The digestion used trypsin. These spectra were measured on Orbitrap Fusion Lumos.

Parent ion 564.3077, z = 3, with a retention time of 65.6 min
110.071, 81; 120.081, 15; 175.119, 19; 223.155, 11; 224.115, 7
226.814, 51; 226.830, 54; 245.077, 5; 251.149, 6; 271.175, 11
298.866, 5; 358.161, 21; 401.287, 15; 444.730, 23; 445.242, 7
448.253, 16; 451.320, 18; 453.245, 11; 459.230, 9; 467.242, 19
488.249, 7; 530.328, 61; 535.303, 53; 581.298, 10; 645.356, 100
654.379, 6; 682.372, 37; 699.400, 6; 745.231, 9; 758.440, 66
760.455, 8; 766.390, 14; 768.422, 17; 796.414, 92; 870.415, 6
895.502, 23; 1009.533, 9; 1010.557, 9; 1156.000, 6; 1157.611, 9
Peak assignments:
175.119 y_1 +R
401.287 y_3 +II
530.328 y_4 +E
645.356 y_5 +D
758.440 y_6 +I
895.502 y_7 +H
448.253 y_7++
1009.533 y_8 +N
535.303 b_2 +[TMTpro]-TE
682.372 b_3 +F
796.414 b_4 +N
467.242 b_5++ +H
581.298 b_7++ +ID
271.175 y_2-NH3
654.379 a_3
768.422 a_4
223.155 internal HI-CO
245.077 internal DE
251.149 internal HI
358.161 internal IDE
110.071 imm(H)
120.081 imm(F)
Putative peptide: [TMTpro]-TEFNHIDEIIR
Confidence: 99%
Alternative assignments: none in contention
Modified residues: a TMTpro tag on the N-terminus; Formula: C69[13C]7H120N18[15N]2O23; Calculated monoisotopic mass: 1689.9011 Da; Share of listed intensity explained: 73%; Backbone bonds with an ion: 8 of 10; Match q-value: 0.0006; Precursor neutral mass: 1689.901 Da; Order not shown by the fragments: T1-E2